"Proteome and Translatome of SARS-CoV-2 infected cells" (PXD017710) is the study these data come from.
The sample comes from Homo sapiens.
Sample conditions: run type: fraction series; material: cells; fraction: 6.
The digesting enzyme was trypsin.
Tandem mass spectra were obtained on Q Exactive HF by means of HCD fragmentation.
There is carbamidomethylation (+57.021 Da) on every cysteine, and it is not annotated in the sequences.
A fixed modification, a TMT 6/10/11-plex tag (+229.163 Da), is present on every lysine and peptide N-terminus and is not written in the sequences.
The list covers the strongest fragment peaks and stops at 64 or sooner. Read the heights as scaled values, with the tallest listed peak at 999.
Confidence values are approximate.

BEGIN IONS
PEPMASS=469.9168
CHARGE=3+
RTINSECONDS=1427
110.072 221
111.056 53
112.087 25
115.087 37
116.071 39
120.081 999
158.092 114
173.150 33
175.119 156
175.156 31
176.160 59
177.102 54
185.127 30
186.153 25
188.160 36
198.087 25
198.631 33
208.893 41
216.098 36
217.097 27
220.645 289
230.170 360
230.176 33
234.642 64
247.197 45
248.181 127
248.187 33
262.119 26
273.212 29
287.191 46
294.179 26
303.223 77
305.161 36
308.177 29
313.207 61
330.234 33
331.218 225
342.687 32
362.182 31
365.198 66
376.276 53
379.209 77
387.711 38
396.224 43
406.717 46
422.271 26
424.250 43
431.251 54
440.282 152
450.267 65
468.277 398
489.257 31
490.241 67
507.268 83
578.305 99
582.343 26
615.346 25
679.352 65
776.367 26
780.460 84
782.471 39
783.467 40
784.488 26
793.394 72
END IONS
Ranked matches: {"THFNTAQGFR": 0.99}
Formula: C60[13C]4H95N18[15N]O17
Precursor mass error: +2.0 ppm
Explained intensity: 68%
Organism: Homo sapiens
Stretches of unproven order: G8-F9
Explained peaks: 175.119: y1 +R, 379.209: y3 +GF, 507.268: y4 +Q, 578.305: y5 +A, 679.352: y6 +T, 793.394: y7 +N, 331.218: b1 +T, 468.277: b2 +H, 234.642: b2++, 615.346: b3 +F, 308.177: b3++, 365.198: b4++ +N, 158.092: y1-NH3, 305.161: y2-NH3, 362.182: y3-NH3, 489.257: y4-H2O, 490.241: y4-NH3, 776.367: y7-NH3, 450.267: b2-H2O, 406.717: b5-H2O++, 303.223: a1, 440.282: a2, 198.087: int. NT-H2O, 216.098: int. NT, 262.119: int. FN, 110.072: immonium H, 112.087: immonium R-NH3, 120.081: immonium F, 230.170: whole tag